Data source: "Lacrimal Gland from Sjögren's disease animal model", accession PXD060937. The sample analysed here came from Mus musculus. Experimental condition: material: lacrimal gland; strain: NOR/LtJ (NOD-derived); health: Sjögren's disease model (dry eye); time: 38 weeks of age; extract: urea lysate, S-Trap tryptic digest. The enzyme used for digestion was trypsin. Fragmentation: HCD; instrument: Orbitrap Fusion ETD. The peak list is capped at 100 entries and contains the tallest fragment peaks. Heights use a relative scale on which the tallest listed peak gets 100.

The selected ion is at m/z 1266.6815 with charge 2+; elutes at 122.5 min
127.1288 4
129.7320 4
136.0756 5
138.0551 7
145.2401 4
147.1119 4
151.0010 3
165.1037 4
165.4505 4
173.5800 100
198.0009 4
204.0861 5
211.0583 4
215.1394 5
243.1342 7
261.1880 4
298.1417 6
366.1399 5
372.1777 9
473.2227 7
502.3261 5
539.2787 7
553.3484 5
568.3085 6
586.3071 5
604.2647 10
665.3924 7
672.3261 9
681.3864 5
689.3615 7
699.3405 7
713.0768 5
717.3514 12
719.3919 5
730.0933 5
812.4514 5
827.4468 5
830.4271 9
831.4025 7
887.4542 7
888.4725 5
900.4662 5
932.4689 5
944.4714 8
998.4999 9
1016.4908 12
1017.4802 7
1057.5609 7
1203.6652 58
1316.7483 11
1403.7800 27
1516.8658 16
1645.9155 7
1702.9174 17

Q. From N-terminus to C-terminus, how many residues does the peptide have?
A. 22 residues long.

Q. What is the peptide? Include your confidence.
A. MTLEELLGEISLPEAQLYELLK
ID confidence: 99%

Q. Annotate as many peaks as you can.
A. 147.1119: y1 | 502.3261: y4 | 665.3924: y5 | 1203.6652: y10 | 1316.7483: y11 | 1403.7800: y12 | 1516.8658: y13 | 1645.9155: y14 | 1702.9174: y15 | 604.2647: b5 | 717.3514: b6 | 830.4271: b7 | 887.4542: b8 | 1016.4908: b9 | 699.3405: b6-H2O | 998.4999: b9-H2O | 215.1394: internal-TL | 243.1342: internal-LE | 298.1417: internal-PEA | 372.1777: internal-LEE | 473.2227: internal-TLEE | 136.0756: Y immonium

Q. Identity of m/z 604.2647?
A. The signal at m/z 604.2647 corresponds to b5, namely the first 5 residues (MTLEE), charge 1+.

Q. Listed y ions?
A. y1, y4, y5, y10, y11, y12, y13, y14 and y15.

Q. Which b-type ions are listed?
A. b5, b6, b7, b8 and b9.

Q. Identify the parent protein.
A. Zinc finger CCCH-type antiviral protein 1 (Zc3hav1, Q3UPF5), residues 21 to 42.